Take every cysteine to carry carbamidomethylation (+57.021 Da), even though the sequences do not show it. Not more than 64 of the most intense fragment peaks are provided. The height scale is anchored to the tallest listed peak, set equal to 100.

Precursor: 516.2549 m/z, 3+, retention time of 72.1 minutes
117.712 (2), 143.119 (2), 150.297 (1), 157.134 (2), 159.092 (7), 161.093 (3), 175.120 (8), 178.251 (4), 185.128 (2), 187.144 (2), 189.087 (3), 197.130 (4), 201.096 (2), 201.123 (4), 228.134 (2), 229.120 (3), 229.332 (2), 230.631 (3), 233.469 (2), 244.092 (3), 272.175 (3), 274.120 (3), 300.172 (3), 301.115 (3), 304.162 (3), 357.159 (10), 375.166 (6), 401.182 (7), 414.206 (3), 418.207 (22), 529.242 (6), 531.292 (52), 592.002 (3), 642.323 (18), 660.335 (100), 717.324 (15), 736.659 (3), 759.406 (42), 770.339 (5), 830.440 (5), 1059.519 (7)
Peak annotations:
| m/z | ion |
|---|---|
| 175.12 | y1 +R |
| 304.16 | y2 +E |
| 418.21 | y3 +N |
| 531.29 | y4 +L |
| 660.34 | y5 +E |
| 759.41 | y6 +V |
| 830.44 | y7 +A |
| 1059.52 | y9 +ND |
| 189.09 | b2 +TS |
| 375.17 | b3 +W |
| 717.32 | b6 +LND |
| 401.18 | y3-NH3 |
| 201.10 | y3-NH3++ |
| 642.32 | y5-H2O |
| 357.16 | b3-H2O |
| 770.34 | b7-H2O |
| 161.09 | a2 |
| 201.12 | int VE-CO |
| 228.13 | int LN |
| 229.12 | int VE |
| 244.09 | int NE |
| 272.18 | int WL-CO |
| 274.12 | int SW |
| 300.17 | int WL |
| 301.12 | int NDA |
| 529.24 | int WLND |
| 159.09 | imm(W) |
ID: TSWLNDAVELNER
Certainty: very strong
Modified residues: none; Precursor error: +0.3 ppm; Measured neutral mass: 1545.743 Da; Specificity: one end was not made by the enzyme

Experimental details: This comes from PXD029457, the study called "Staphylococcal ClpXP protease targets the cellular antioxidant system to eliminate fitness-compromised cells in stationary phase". Biological source: Staphylococcus aureus. Protease for the digest: trypsin. MS/MS acquired on Orbitrap Fusion Lumos.